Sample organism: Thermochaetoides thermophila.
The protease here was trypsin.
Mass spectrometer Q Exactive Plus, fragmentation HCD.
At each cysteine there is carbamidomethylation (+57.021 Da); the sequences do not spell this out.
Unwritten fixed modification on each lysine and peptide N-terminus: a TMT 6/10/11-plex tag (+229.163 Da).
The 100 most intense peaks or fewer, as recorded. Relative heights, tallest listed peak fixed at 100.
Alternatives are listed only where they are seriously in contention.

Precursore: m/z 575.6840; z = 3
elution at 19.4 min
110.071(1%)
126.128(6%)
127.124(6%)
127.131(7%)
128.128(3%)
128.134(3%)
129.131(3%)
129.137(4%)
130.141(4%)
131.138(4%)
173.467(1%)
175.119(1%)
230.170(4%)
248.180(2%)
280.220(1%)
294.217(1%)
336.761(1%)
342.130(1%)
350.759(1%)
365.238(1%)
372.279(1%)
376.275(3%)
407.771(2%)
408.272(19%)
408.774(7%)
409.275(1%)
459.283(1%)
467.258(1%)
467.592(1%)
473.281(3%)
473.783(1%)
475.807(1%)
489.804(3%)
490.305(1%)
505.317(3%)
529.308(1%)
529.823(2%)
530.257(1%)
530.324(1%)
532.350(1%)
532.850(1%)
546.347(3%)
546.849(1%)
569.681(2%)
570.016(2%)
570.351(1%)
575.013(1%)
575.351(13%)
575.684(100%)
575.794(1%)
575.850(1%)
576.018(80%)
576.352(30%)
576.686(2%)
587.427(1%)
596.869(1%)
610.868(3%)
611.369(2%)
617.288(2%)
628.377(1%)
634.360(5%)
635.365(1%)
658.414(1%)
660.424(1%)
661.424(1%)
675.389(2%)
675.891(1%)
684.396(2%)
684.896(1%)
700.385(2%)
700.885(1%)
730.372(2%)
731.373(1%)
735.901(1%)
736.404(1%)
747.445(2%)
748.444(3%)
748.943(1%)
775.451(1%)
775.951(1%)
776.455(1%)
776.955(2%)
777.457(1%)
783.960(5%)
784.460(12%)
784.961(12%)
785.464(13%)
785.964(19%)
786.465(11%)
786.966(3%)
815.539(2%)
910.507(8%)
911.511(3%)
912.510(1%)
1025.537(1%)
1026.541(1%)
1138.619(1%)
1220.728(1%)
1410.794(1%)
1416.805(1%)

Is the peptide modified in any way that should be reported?
None.

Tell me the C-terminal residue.
K (lysine).

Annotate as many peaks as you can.
y1	376.28
y2	505.32
y3	634.36
y4	747.45
y5	910.51
y6	1025.54
y7	1138.62
b1	587.43
b1++	294.22
b2++	350.76
b3	815.54
b3++	408.27
b4++	489.80
b5++	546.35
b6	1220.73
b6++	610.87
b7++	675.39
parent-H2O+++	569.68
parent+++	575.68
tag ion	230.17
tag reporter	126.13
tag reporter	127.12
tag reporter	127.13
tag reporter	128.13
tag reporter	128.13
tag reporter	129.13
tag reporter	129.14
tag reporter	130.14
tag reporter	131.14
b3++ M+1	408.77
b3++ M+2	409.28
b4++ M+1	490.31
b5++ M+1	546.85
parent-H2O+++ M+1	570.02
parent-H2O+++ M+2	570.35
parent+++ M+1	576.02
parent+++ M+2	576.35
parent+++ M+3	576.69
b6++ M+1	611.37
y3 M+1	635.37
b7++ M+1	675.89
y5 M+1	911.51
y5 M+2	912.51
y6 M+1	1026.54

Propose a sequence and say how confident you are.
KIDYLEEK (confidence 99%)

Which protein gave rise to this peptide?
Uncharacterized protein (CTHT_0032500, G0S574, Chaetomium thermophilum), residues 259 to 266.

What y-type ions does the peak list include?
y1, y2, y3, y4, y5, y6 and y7.

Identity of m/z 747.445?
The identity of the m/z 747.445 peak is y4: the last 4 residues (LEEK), charge 1+.